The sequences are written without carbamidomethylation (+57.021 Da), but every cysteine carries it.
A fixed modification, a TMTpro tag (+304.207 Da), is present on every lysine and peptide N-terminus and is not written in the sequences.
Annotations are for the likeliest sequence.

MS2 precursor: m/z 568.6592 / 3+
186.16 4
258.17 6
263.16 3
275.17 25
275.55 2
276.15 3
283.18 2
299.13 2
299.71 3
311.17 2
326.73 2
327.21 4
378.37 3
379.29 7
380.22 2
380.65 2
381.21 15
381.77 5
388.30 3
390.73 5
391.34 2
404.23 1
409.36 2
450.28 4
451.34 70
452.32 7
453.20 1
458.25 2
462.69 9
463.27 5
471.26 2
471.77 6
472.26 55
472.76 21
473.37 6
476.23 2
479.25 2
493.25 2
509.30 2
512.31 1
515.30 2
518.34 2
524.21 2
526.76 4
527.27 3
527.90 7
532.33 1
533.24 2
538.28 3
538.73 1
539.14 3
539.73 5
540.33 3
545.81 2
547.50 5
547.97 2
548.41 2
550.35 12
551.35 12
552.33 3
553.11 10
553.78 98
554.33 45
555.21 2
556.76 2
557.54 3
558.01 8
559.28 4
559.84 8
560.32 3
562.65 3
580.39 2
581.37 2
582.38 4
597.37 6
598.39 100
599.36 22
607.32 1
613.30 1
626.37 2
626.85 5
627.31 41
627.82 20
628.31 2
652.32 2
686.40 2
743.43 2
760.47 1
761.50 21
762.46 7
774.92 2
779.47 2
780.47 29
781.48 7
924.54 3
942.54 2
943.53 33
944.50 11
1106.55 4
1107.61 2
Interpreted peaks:
y1: 451.34
y2: 598.39
y2++: 299.71
y3: 761.50
y3++: 381.21
y4: 924.54
y4++: 462.69
y5++: 526.76
b3: 652.32
b4: 780.47
b4++: 390.73
b5: 943.53
b5++: 472.26
b6: 1106.55
b6++: 553.78
b7++: 627.31
y2-H2O: 580.39
y1 13C: 452.32
y2 13C: 599.36
b4 13C: 781.48
b5 13C: 944.50
b6 13C: 1107.61
Potential peptides:
#1 YLAQYYFK (0.99)
Elemental formula: C72[13C]14H124N12[15N]4O19
Calculated monoisotopic mass: 1702.9580 Da
Backbone bonds with an ion: 5 of 7
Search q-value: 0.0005
From protein: Cell division cycle protein 23 homolog (CDC23, Q9UJX2)
Organism: Homo sapiens
Measured neutral mass: 1702.956 Da

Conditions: The sample was taken from Homo sapiens. Sample conditions: strain: Ramos; material: cells; extract: streptavidin enrichment of probe-labelled proteins (protein-directed ABPP); method: TMT multiplex, MS3, Orbitrap; multiplexed conditions: DMSO or competitors FWG-1A, FWG-1B, FWG-2A, FWG-2B (50 µM, 3 h) followed by alkyne probes FWG-3A, FWG-3B, FWG-4A, FWG-4B (10 µM, 1 h); fraction: 01. Digestion of the proteins employed trypsin. Precursors were fragmented using CID. Fragments were measured at unit resolution, so match them within 0.5 m/z.